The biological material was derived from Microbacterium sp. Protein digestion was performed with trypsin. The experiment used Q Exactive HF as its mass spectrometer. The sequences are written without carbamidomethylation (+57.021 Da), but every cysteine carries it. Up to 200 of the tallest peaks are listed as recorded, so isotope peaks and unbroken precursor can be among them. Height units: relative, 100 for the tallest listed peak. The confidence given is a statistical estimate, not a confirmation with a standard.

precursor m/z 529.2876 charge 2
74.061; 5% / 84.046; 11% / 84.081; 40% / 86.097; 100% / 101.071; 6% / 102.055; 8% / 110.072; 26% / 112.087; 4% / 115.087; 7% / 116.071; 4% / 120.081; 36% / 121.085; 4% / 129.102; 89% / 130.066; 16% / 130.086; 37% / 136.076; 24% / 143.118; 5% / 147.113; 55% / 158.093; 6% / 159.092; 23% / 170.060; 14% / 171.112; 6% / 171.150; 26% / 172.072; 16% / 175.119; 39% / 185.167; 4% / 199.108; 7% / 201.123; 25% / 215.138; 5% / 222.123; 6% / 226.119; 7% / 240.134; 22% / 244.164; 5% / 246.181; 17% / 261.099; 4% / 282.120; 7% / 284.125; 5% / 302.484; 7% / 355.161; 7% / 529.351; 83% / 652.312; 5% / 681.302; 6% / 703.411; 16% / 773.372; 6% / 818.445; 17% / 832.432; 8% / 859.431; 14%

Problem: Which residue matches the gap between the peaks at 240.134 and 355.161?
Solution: With a residue mass of 115.027, aspartate (D) matches the gap of 115.027.

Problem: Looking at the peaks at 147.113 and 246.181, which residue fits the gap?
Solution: With a residue mass of 99.068, valine (V) matches the gap of 99.068.

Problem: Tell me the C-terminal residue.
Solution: Lysine [K].

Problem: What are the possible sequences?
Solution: (pyro)-QKDGTWLVK
Conf.: 99%
Could also be: none

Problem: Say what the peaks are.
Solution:
m/z 74.061: imm(T)
m/z 84.046: a1
m/z 84.081: imm(K-NH3)
m/z 86.097: imm(L/I)
m/z 101.071: imm(Q)
m/z 129.102: y1-H2O
m/z 130.086: y1-NH3
m/z 147.113: y1
m/z 159.092: imm(W)
m/z 222.123: b2-H2O
m/z 240.134: b2
m/z 246.181: y2
m/z 355.161: b3
m/z 681.302: b6-H2O
m/z 703.411: y6
m/z 818.445: y7

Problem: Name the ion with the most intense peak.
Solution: m/z 86.097 corresponds to imm(L/I), i.e. the immonium ion of leucine or isoleucine.

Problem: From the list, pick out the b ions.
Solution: b2 and b3.